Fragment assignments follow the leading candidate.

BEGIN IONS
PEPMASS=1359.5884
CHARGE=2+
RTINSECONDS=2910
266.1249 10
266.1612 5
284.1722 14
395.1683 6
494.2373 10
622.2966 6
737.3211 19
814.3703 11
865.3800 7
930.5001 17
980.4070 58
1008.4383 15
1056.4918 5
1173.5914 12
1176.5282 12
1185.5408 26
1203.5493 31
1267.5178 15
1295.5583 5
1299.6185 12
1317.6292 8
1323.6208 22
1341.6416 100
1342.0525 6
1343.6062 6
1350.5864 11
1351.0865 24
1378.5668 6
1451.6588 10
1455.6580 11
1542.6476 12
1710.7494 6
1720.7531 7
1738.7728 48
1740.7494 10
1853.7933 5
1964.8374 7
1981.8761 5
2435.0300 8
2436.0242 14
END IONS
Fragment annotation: y2 +HK 284.1722, y9 1008.4383, y12 +GSD 1267.5178, y14 +FQ 1542.6476, y16 +PV 1738.7728, y17 +D 1853.7933, b2 +HQ 266.1249, b3 +E 395.1683, b4 +V 494.2373, b5 +Q 622.2966, b6 +D 737.3211, b7 +Q 865.3800, b8 +D 980.4070, b10 +PV 1176.5282, b12 +FQ 1451.6588, b15 +GSD 1710.7494, b22 2435.0300, y2-H2O 266.1612, y13-NH3 1378.5668, y16-H2O 1720.7531, y18-NH3 1964.8374, y22-NH3 2436.0242, precursor-H2O²⁺ 1350.5864, precursor-NH3²⁺ 1351.0865
Interpretation: HQEVQDQDPVFQGSDSSGYQSDHK (confidence 0.99)
PTMs: none | Monoisotopic mass: 2717.1590 Da | Error: +1.2 ppm | Explained intensity: 54% | Bonds covered: 11 of 23 | Taxon: Homo sapiens | Observed mass: 2717.162 Da | Order taken from the database: H1-Q2, P9-V10, F11-Q12, G13-D15, S16-D22, H23-K24

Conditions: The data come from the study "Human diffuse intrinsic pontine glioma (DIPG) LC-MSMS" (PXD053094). Source species: Homo sapiens. Recorded for this sample: material: anti-Flag immunoprecipitate from whole-cell lysate; extract: Flag affinity pull-down, SDS-PAGE gel bands. Peptides were generated by digestion with trypsin. MS2 spectra: HCD, acquired on Q Exactive HF.